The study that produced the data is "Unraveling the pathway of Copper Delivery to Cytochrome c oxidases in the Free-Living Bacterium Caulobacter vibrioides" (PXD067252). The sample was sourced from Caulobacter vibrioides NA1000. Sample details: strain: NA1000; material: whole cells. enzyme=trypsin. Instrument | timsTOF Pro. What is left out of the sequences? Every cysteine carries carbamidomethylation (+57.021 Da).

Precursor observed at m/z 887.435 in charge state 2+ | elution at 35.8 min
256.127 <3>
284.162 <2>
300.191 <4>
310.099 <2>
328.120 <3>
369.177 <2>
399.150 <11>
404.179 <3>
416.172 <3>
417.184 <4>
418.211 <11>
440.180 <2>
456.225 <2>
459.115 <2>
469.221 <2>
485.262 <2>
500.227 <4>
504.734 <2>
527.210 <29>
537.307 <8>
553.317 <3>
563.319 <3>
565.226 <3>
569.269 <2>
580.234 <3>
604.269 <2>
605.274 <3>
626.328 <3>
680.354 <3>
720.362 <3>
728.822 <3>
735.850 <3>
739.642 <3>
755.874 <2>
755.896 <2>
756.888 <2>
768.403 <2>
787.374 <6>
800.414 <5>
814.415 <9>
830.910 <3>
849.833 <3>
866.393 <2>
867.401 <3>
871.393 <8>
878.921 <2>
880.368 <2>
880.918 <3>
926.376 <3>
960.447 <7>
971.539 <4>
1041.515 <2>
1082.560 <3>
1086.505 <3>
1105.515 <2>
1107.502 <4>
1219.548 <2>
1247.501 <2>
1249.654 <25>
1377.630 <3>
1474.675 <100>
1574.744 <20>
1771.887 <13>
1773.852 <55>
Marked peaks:
284.162  internal VPS
300.191  b3
418.211  y3
537.307  b6-H2O
728.822  y13-H2O(2+)
787.374  y14(2+)
814.415  y6
878.921  precursor-NH3(2+)
960.447  b10
1041.515  y9-CH4SO
1105.515  y9
1219.548  y10
1377.630  y12
1474.675  y13
1773.852  precursor
Leading candidate: SIVPSANSGM(+15.99)PLWQDR
Confidence in the match: good
Other candidates: none
PTMs: oxidation on M10; Explained intensity: 49%; Species: Caulobacter vibrioides; Measured neutral mass: 1772.855 Da